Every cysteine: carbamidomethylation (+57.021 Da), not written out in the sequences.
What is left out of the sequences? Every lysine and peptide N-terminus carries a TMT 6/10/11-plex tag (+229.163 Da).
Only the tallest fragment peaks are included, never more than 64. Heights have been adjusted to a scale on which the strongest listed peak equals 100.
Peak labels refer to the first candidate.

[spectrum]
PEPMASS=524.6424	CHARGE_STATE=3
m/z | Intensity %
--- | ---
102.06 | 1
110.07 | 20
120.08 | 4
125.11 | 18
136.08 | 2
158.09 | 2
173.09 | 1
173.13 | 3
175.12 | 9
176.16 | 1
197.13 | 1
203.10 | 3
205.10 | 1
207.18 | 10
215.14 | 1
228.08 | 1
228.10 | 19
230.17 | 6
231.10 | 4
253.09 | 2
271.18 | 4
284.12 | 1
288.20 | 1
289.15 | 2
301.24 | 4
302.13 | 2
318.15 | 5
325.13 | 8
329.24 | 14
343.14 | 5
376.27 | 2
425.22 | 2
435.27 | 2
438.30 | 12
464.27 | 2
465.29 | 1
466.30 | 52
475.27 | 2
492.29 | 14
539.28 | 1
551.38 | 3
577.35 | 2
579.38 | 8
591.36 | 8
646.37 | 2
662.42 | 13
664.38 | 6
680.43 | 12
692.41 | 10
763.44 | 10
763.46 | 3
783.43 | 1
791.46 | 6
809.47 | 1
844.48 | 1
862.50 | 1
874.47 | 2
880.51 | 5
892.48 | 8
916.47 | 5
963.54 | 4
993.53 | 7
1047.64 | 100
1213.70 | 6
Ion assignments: 175.12 = y1 +R; 288.20 = y2 +L; 435.27 = y3 +F; 492.29 = y4 +G; 591.36 = y5 +V; 692.41 = y6 +T; 763.44 = y7 +A; 892.48 = y8 +E; 993.53 = y9 +T; 329.24 = b1 +V; 466.30 = b2 +H; 579.38 = b3 +I; 680.43 = b4 +T; 809.47 = b5 +E; 880.51 = b6 +A; 158.09 = y1-NH3; 271.18 = y2-NH3; 475.27 = y4-NH3; 874.47 = y8-H2O; 662.42 = b4-H2O; 791.46 = b5-H2O; 862.50 = b6-H2O; 963.54 = b7-H2O; 301.24 = a1; 438.30 = a2; 551.38 = a3; 173.09 = int. AT; 197.13 = int. IT-H2O; 203.10 = int. TE-CO; 205.10 = int. GF; 215.14 = int. IT; 231.10 = int. TE; 284.12 = int. TEA-H2O; 302.13 = int. TEA; 102.06 = imm E; 110.07 = imm H; 120.08 = imm F; 230.17 = cleaved tag
Peptide: VHITEATVGFLR (confidence 99%)
Mods: only the fixed ones | Error: +1.2 ppm | Explained intensity: 55% | Taxon: Nematostella vectensis

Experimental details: The origin of the sample is Nematostella vectensis. The sample: material: decellularized mesoglea (extracellular matrix). Digestion protease: trypsin. The instrument in this experiment was Q Exactive.